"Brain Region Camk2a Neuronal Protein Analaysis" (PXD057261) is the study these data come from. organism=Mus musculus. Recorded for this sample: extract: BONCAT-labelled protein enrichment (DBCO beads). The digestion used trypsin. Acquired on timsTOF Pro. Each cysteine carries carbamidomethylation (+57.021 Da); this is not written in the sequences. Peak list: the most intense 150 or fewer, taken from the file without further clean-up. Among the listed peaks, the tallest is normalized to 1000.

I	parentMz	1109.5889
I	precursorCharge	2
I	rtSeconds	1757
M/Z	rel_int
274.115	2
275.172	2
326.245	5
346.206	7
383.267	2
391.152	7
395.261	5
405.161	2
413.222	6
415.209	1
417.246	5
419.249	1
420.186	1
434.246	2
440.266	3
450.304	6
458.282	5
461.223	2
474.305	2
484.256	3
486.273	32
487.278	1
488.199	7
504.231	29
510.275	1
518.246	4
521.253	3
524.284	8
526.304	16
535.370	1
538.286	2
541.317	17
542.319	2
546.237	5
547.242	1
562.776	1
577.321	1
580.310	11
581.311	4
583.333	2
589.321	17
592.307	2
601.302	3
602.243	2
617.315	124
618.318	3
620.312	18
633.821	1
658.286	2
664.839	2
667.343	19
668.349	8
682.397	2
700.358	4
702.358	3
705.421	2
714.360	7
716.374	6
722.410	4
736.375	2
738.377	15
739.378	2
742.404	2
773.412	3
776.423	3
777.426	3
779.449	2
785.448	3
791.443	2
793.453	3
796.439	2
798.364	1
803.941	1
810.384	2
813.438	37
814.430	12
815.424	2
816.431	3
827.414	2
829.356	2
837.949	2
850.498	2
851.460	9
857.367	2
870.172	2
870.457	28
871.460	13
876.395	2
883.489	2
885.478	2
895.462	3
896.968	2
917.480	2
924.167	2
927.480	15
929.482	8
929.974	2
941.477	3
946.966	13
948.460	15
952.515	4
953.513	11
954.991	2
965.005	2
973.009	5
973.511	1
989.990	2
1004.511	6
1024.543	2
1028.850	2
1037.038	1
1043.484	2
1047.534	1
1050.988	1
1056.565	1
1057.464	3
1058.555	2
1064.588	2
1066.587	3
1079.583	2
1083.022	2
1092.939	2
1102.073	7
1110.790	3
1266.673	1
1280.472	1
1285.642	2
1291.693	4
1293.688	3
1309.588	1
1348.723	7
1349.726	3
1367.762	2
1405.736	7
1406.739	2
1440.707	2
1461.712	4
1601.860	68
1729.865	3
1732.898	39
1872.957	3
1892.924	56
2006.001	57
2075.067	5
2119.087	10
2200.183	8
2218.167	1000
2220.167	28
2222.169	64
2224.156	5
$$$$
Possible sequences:
- VLICMPVGGPELTLASYAAQK (high, 99%)
Error: +4.3 ppm; Share of listed intensity explained: 78%; Bond coverage: 18 of 20; Source protein: Phosphatase and actin regulator 1 (Phactr1, Q2M3X8); Protein positions: 245-265; Organism: Mus musculus; Order not shown by the fragments: E11-L12, Q20-K21
Labelled peaks:
2218.167	prec
617.315	b5
1601.860	y16
2006.001	y19
1892.924	y18
1732.898	y17
813.438	b7
486.273	b4
870.457	b8
667.343	y6
589.321	a5
927.480	b9
738.377	y7
871.460	b8 iso1
946.966	y18 2+
580.310	y5
2119.087	y20
851.460	y8
668.349	y6 iso1
488.199	internal CMPV
1405.736	y14
1348.723	y13
714.360	b6
346.206	y3
458.282	a4
417.246	y4
326.245	b3
952.515	y9
518.246	internal LICM
1291.693	y12
581.311	y5 iso1
618.318	b5 iso1
1872.957	b18
1349.726	y13 iso1
1406.739	y14 iso1
275.172	y2
405.161	internal ICM
739.378	y7 iso1
1024.543	b10
487.278	b4 iso1
1266.673	b12